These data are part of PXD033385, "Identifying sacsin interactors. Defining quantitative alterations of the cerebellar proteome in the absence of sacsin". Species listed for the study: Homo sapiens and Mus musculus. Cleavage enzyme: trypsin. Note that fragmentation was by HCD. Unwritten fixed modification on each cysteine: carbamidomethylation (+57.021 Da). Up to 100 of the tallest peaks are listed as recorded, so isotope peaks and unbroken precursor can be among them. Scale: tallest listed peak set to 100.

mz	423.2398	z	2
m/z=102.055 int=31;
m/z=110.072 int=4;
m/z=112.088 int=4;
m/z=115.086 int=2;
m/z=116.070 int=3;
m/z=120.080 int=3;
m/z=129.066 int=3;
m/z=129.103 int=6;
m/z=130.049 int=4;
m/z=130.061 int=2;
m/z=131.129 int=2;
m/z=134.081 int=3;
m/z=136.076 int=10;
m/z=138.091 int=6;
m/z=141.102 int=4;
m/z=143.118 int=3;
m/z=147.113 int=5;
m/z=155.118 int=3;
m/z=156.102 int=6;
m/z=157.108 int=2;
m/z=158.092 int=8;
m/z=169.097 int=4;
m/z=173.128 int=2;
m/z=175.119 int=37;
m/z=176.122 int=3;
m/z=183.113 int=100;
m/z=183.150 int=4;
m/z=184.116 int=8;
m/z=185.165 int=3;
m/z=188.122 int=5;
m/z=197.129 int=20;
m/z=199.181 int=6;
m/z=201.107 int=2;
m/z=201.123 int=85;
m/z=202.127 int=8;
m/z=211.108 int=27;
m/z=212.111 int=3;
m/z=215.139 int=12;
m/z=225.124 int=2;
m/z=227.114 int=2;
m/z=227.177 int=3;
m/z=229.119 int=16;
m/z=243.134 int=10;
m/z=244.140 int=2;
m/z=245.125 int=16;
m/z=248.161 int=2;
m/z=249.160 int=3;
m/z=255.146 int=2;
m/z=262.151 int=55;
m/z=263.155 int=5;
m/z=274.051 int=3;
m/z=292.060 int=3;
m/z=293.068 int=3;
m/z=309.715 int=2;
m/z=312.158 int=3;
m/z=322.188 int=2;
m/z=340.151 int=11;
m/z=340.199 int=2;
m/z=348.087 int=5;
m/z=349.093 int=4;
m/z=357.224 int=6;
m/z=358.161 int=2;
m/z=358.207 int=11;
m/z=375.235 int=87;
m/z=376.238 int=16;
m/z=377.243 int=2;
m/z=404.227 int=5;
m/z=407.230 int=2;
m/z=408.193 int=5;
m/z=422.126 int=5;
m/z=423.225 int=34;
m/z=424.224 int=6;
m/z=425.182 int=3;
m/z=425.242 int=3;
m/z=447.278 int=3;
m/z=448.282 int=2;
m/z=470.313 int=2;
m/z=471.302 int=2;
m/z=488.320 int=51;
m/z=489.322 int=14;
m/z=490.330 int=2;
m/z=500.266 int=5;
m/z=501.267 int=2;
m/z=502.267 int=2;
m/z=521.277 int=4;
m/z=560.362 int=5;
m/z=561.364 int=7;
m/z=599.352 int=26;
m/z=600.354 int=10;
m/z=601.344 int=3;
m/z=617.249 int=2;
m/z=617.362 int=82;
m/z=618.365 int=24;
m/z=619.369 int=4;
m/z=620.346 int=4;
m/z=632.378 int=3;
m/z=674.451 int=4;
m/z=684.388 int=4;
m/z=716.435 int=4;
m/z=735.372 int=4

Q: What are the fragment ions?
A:
175.119 y1+ +R
262.151 y2+ +S
375.235 y3+ +L
488.320 y4+ +I
617.362 y5+ +E
716.435 y6+ +V
229.119 b2+ +EV
358.161 b3+ +E
157.108 y1-H2O+
158.092 y1-NH3+
244.140 y2-H2O+
245.125 y2-NH3+
357.224 y3-H2O+
358.207 y3-NH3+
470.313 y4-H2O+
599.352 y5-H2O+
211.108 b2-H2O+
340.151 b3-H2O+
102.055 a1+
201.123 a2+
199.181 int IL-CO
215.139 int EI-CO
225.124 int EI-H2O
227.177 int IL
243.134 int EI
112.088 R-NH3 immonium
176.122 y1+ M+1
202.127 a2+ M+1
212.111 b2-H2O+ M+1
263.155 y2+ M+1
376.238 y3+ M+1
377.243 y3+ M+2
489.322 y4+ M+1
490.330 y4+ M+2
600.354 y5-H2O+ M+1
618.365 y5+ M+1
619.369 y5+ M+2

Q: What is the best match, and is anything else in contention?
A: EVEILSR
Estimated confidence: firm

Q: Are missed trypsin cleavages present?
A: None were missed.

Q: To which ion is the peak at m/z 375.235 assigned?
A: The signal at m/z 375.235 is annotated y3+: the last 3 residues (LSR), charge 1+.